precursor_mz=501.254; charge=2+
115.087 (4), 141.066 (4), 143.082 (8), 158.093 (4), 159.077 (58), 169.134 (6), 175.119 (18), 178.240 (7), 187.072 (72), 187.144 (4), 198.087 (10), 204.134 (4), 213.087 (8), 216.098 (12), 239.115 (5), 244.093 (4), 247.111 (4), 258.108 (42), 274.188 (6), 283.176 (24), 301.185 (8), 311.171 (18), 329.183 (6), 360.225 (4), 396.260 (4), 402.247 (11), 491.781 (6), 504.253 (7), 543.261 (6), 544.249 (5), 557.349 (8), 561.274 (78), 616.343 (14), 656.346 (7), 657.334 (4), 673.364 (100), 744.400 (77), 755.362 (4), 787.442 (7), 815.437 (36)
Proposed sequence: DAAAGDVQVR (confident, 99%)
Elemental formula: C40H68N14O16; Calculated monoisotopic mass: 1000.4938 Da; Share of listed intensity explained: 63%; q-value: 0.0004; Species: Moorella thermoacetica
Annotation:
673.364: y6
744.400: y7
187.072: b2
159.077: a2
258.108: b3
815.437: y8
175.119: y1
616.343: y5
402.247: y3
143.082: int(AA)
274.188: y2
244.093: int(AGD)
158.093: y1-NH3
115.087: int(AA-CO)
Likely interfering peptide: GGTILGTNNR (2+), giving b3 216.098, b4 329.183, y4 504.253, y5 561.274, y7 787.442

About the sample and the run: Species: Moorella thermoacetica ATCC 39073. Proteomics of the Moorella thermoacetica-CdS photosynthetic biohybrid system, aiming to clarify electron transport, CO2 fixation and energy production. Sample conditions: strain: ATCC 39073. The protease here was trypsin. Data were collected with HCD fragmentation on Orbitrap Fusion Lumos.